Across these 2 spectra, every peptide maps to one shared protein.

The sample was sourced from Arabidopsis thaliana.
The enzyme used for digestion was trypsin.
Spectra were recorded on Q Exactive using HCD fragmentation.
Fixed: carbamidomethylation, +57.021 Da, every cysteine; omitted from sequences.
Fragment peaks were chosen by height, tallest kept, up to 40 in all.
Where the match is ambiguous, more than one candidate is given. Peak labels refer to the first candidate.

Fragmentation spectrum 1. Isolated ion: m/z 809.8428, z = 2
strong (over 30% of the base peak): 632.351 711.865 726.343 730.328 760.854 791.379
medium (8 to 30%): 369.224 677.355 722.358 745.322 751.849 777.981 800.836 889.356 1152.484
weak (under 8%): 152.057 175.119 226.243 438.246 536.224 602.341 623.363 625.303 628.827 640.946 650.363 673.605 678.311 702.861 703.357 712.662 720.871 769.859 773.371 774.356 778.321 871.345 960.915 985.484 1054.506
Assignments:
175.119: y1
369.224: y3
536.224: y4
730.328: y6
726.343: y12^2+
889.356: b7
438.246: y4-H3PO4
632.351: y6-H3PO4
628.827: y11-H3PO4^2+
677.355: y12-H3PO4^2+
791.379: b7-H3PO4
871.345: b7-H2O
985.484: b9-H3PO4
1152.484: b10-H3PO4
760.854: precursor-H3PO4^2+
800.836: precursor-H2O^2+
625.303: internal PRQQD
722.358: internal PPRQQD
Interpretation: S[Phospho]PPRQQDPPS[Phospho]PPR
Confidence: 99%

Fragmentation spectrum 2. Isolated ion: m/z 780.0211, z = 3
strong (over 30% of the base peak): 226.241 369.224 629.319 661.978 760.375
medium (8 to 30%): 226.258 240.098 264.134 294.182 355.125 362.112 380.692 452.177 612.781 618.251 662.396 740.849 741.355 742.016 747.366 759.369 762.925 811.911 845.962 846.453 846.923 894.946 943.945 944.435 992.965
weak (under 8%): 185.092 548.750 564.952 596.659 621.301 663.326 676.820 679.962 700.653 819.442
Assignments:
369.224: y3
663.326: y5
760.375: y6
380.692: y6^2+
811.911: y13^2+
943.945: y15^2+
661.978: y16^3+
240.098: b2
355.125: b3
452.177: b4
662.396: y6-H3PO4
762.925: y13-H3PO4^2+
894.946: y15-H3PO4^2+
618.251: b6-H3PO4
676.820: b12-H3PO4^2+
740.849: b13-H3PO4^2+
362.112: internal PPS[Phospho]
741.355: b13-H3PO4^2+ isotope
Interpretation: [Gln->pyro-Glu]-QQDPPS[Phospho]PPRQQQQPLT[Phospho]PPR
Confidence: 99%

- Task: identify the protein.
  Putative extensin (At2g46630, Q9ZNU3).

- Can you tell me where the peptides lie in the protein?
  SPPRQQDPPSPPR (56-68), QQDPPSPPRQQQQPLTPPR (60-78).

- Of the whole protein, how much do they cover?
  6% coverage, from 23 of 394 residues.